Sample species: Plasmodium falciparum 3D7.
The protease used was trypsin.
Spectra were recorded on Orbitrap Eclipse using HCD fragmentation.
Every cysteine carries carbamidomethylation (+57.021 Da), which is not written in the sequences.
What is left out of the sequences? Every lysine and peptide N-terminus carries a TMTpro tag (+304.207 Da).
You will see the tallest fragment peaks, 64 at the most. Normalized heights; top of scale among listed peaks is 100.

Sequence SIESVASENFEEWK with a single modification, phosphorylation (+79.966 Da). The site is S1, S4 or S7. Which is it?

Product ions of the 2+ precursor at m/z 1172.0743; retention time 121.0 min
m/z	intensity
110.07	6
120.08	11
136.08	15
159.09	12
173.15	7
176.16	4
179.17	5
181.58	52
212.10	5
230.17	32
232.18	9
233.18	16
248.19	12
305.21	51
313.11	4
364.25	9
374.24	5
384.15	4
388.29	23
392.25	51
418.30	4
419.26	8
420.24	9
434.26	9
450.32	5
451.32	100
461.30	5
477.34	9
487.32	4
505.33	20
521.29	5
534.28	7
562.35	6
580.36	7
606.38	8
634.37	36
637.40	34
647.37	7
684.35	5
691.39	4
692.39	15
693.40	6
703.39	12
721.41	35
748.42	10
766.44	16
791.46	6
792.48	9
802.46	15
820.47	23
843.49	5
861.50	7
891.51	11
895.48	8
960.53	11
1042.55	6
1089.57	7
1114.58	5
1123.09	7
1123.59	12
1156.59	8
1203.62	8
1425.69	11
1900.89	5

The modification is on S7: SIESVAS(ph)ENFEEWK. Judged by b4 at 721.41, b5 at 820.47 and b6 at 891.51, the fit is to S7 and not to S4. For b1 at 392.25, b3 at 634.37 and b4 at 721.41, S7 gives a match and placement on S1 gives none.

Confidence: very high, 99%
Peaks accounted for: 120.08 immonium F; 159.09 immonium W; 305.21 intact tag; 364.25 a1; 392.25 b1; 451.32 y1; 477.34 a2; 487.32 b2-H2O; 505.33 b2; 606.38 a3; 634.37 b3; 637.40 y2; 703.39 b4-H2O; 721.41 b4; 766.44 y3; 792.48 a5; 802.46 b5-H2O; 820.47 b5; 891.51 b6; 895.48 y4; 960.53 b7-H3PO4; 1042.55 y5; 1089.57 b8-H3PO4; 1123.09 precursor-H3PO4^2+; 1123.59 precursor-H3PO4^2+ iso1; 1156.59 y6; 1203.62 b9-H3PO4; 1425.69 y9-H3PO4